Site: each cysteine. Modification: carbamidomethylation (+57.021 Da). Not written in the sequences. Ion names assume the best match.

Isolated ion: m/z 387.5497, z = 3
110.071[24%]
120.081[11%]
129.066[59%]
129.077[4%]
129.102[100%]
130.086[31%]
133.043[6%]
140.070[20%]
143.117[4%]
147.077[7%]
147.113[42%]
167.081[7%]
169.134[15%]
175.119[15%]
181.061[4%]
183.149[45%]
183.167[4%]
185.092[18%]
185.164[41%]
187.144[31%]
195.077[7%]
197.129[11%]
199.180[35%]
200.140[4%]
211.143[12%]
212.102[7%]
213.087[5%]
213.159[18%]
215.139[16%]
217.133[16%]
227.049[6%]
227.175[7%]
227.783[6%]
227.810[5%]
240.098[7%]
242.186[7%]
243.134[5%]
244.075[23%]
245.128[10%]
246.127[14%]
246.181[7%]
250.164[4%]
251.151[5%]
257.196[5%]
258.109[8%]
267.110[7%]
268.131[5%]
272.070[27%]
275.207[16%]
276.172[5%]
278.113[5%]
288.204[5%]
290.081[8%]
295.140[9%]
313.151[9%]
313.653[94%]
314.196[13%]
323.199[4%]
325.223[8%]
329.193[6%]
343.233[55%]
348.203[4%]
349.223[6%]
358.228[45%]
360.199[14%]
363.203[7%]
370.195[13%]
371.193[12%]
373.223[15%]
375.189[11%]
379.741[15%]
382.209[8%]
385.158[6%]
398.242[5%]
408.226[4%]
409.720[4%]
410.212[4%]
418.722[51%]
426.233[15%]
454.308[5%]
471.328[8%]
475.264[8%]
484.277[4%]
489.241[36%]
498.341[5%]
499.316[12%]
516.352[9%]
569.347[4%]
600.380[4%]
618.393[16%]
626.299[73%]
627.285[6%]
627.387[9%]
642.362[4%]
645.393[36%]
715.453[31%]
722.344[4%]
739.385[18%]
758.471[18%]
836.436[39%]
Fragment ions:
147.11,y1 +K
275.21,y2 +K
516.35,y4 +QI
645.39,y5 +E
323.20,y5(2+)
758.47,y6 +L
379.74,y6(2+)
290.08,b2 +EC
129.10,y1-H2O
130.09,y1-NH3
257.20,y2-H2O
498.34,y4-H2O
250.16,y4-NH3(2+)
627.39,y5-H2O
314.20,y5-H2O(2+)
272.07,b2-H2O
385.16,b3-H2O
627.29,b5-H2O
133.04,imm C(cam)
Proposed sequence: ECLLEQIKK (99%)
Formula: C50H89N13O16S
Calculated mass: 1159.6271 Da
Mass error: +0.2 ppm
Intensity explained: 22%
Observed mass: 1159.627 Da
Order not fixed by the main ion series: E1-C2, Q6-I7
Probable second peptide in the scan: VLIPIHEANR, 3+, precursor 387.89. Ions: y1 175.12, b2 213.16, y3 360.20, y4 489.24, y5 626.30, y6 739.39, y7 836.44

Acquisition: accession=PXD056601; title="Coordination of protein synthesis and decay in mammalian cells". Derived from Mus musculus. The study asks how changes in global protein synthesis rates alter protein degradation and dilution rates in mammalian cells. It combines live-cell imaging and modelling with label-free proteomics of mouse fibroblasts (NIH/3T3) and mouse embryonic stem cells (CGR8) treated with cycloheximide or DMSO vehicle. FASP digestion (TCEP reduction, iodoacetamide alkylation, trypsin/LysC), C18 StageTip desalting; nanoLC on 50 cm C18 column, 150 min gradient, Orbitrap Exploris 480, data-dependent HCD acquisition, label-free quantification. Digestion of the proteins employed trypsin. These are HCD spectra acquired on Orbitrap Exploris 480.